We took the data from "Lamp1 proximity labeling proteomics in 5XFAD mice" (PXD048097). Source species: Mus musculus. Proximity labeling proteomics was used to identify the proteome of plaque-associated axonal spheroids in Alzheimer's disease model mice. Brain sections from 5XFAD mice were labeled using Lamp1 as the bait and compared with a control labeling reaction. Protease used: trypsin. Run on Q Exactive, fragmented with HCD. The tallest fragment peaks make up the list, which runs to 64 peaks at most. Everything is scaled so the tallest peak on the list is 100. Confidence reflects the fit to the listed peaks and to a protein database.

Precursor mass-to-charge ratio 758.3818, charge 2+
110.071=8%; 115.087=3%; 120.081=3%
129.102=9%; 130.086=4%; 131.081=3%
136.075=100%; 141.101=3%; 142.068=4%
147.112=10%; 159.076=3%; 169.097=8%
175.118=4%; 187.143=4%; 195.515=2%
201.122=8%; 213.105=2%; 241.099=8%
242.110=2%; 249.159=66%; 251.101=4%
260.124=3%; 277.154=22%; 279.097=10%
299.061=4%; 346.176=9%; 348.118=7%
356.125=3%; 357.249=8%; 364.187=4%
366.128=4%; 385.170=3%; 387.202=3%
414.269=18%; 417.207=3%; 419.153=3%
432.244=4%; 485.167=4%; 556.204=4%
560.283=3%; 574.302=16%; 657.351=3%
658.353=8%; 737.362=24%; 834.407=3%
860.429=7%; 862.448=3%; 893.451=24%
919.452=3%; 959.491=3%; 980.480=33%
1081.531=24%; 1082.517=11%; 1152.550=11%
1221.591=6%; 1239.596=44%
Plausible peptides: {"YLSATSGVYC[Carbamidomethyl]GPLK": "very strong, 99%"}
Chemical formula: C68H106N16O21S | Precursor mass error: +3.4 ppm | Bonds covered: 10 of 13 | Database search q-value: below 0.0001 | Source protein: ATP-dependent RNA helicase SUPV3L1, mitochondrial (Supv3l1, Q80YD1) | Residues: 221-234 | Taxon: Mus musculus | Neutral mass: 1514.749 Da | Order not fixed by the main ion series: Y1-L2, G7-V8, P12-L13
Assignments: y1-H2O 129.102, y1-NH3 130.086, internal-SA-CO 131.081, Y immonium 136.075, y1 147.112, internal-SA 159.076, internal-LS 201.122, a2 249.159, internal-SAT 260.124, b2 277.154, b3-H2O 346.176, y3 357.249, b3 364.187, y4 414.269, b4-H2O 417.207, y5 574.302, y6 737.362, y8 893.451, y9 980.480, y10 1081.531, y12-H2O 1221.591, y12 1239.596